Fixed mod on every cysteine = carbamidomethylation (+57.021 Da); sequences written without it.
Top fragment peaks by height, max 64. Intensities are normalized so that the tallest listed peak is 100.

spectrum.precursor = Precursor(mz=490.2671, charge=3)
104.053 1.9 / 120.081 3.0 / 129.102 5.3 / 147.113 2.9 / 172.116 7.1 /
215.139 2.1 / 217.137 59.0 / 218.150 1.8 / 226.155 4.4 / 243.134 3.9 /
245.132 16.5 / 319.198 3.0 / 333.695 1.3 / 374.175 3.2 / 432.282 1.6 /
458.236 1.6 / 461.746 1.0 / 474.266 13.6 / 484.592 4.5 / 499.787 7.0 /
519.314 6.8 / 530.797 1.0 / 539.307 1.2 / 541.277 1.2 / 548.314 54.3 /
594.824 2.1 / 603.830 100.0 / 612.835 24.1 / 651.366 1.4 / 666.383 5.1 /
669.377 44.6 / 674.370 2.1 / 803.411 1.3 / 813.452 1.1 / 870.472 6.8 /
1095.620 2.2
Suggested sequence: MIEPKGFFSLTAK 0.99
Elemental formula: C69H109N15O18S | Backbone bonds with an ion: 12 of 12 | Measured neutral mass: 1467.779 Da | Order not shown by the fragments: none
Matched peaks:
y11-H2O 2+	603.830
a2	217.137
y10 2+	548.314
y12 2+	669.377
y11 2+	612.835
b2	245.132
y9 2+	499.787
y5	519.314
y8	870.472
y1-H2O	129.102
y6	666.383
precursor-NH3 3+	484.592
internal-PK	226.155
internal-IE	243.134
b3	374.175
y3	319.198
F immonium	120.081
y1	147.113
y10	1095.620
internal-LT	215.139
M immonium	104.053
y2	218.150
y4	432.282
b7	803.411
y6 2+	333.695
y10-H2O 2+	539.307
y7	813.452

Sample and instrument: Sample conditions: run type: standard. For these spectra the fragmentation method was HCD. Origin: chemical peptide synthesis.